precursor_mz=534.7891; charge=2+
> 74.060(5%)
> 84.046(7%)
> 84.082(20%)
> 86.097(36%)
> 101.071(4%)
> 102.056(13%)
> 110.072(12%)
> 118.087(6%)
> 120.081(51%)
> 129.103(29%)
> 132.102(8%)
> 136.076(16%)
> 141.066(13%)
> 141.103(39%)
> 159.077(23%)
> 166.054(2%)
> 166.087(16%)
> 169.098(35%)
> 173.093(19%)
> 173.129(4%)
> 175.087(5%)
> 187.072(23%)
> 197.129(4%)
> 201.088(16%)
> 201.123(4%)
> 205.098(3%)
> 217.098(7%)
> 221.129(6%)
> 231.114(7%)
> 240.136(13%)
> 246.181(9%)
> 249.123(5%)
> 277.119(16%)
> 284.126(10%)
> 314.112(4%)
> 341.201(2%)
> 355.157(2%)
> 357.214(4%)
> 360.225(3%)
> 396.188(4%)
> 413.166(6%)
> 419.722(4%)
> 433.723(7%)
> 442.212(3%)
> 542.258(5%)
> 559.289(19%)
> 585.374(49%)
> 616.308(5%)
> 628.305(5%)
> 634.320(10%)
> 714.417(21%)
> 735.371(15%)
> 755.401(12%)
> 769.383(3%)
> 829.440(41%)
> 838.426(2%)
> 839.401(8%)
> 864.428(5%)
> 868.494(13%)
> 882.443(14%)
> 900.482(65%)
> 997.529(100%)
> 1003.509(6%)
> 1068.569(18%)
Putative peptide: APADEPRTVL
Estimated confidence: 99%
PTMs: none
Chemical formula: C46H77N13O16
From protein: Suppressor APC domain-containing protein 2 (SAPCD2, Q86UD0)
Protein positions: 126-135
Taxon: Homo sapiens
Order taken from the database: P6-V9
Ion assignments:
997.529	y9
900.482	y8
585.374	y5
829.440	y7
141.103	a2
86.097	Imm-L/I
169.098	b2
159.077	internal AD-28
187.072	internal AD
714.417	y6
1068.569	precursor
102.056	Imm-E
240.136	b3
284.126	internal PAD
132.102	y1
84.046	Imm-E-18
413.166	internal PADE
74.060	Imm-T
173.129	internal TV-28
201.123	internal TV

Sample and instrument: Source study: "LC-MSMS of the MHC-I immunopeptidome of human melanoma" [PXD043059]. The sample originates from Homo sapiens. Conditions of this sample: extract: MHC class I immunoprecipitated peptides. No protease was added before measurement. Mass spectrometer: orbitrap.